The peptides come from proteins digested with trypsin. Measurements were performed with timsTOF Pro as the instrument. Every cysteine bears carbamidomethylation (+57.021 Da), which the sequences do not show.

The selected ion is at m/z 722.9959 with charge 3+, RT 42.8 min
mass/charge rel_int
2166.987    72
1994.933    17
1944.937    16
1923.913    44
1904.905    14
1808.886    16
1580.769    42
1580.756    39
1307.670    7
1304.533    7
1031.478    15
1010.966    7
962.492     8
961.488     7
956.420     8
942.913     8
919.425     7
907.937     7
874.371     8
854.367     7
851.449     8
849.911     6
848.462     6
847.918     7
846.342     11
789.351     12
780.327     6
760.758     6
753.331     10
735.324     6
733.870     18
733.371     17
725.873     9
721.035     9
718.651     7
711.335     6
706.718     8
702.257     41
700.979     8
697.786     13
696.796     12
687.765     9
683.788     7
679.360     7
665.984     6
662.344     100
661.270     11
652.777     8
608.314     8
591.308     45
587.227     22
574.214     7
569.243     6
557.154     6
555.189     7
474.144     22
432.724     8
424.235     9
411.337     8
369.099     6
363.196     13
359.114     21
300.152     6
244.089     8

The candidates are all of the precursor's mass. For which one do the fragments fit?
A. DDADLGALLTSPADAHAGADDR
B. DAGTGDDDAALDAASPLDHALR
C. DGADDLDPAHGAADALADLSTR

Answer: C
Tally of matched b and y ions: 2 for A, 2 for B and 17 for C.

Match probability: 99%
Ion assignments:
m/z 662.344: y_6
m/z 2166.987: precursor
m/z 591.308: y_5
m/z 1923.913: y_19
m/z 1580.769: y_16
m/z 702.257: b_7
m/z 474.144: b_5
m/z 587.227: b_6
m/z 359.114: b_4
m/z 733.870: y_15++ 13C
m/z 1994.933: y_20
m/z 733.371: y_15++
m/z 1808.886: y_18
m/z 363.196: y_3
m/z 696.796: b_15++
m/z 661.270: b_14++
m/z 753.331: b_16++
m/z 244.089: b_3
m/z 962.492: y_9 13C
m/z 961.488: y_9
m/z 300.152: internal DAL